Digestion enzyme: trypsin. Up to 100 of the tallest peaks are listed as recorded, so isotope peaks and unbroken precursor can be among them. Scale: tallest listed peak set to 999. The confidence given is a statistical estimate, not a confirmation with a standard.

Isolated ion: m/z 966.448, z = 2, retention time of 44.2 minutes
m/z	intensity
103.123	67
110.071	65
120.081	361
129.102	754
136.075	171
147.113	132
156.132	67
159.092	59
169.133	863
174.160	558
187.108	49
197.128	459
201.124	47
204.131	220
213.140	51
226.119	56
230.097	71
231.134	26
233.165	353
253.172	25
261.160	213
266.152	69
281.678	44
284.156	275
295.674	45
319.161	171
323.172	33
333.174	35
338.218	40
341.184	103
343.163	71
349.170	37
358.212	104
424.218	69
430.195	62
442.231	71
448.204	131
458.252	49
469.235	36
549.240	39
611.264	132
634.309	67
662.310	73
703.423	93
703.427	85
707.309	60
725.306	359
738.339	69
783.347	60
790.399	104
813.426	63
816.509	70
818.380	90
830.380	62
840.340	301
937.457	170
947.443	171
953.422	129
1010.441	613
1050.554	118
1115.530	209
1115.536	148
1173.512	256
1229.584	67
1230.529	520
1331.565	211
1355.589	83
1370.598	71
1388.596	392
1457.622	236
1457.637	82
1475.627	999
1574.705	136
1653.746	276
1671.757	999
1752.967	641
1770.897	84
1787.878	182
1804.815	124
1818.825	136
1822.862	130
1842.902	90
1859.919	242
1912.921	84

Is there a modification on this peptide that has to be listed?
No reportable modification.

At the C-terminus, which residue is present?
K (lysine).

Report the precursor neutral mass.
The expression (m/z − 1.00728) × 2 evaluates to 1930.881 Da.

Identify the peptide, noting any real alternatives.
LFPVSGTGYGLDNYEDGK
Match confidence: fairly confident, 90%

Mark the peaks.
120.081 imm. F; 129.102 y1-H2O; 136.075 imm. Y; 147.113 y1; 169.133 int(PV-CO); 187.108 y2-NH3; 197.128 int(PV); 204.131 y2; 233.165 a2; 261.160 b2; 319.161 y3; 341.184 int(PVSG); 343.163 int(LDN); 358.212 b3; 430.195 y4-H2O; 442.231 int(PVSGT); 448.204 y4; 611.264 y5; 707.309 y6-H2O; 725.306 y6; 840.340 y7; 953.422 y8; 1010.441 y9; 1173.512 y10; 1230.529 y11; 1331.565 y12; 1370.598 y13-H2O; 1388.596 y13; 1457.622 y14-H2O; 1475.627 y14; 1574.705 y15; 1653.746 y16-H2O; 1671.757 y16; 1818.825 y17

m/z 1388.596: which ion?
The ion at m/z 1388.596 is y13, corresponding to the last 13 residues (GTGYGLDNYEDGK), charge 1+.

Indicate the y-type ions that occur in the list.
y1, y2, y3, y4, y5, y6, y7, y8, y9, y10, y11, y12, y13, y14, y15, y16 and y17.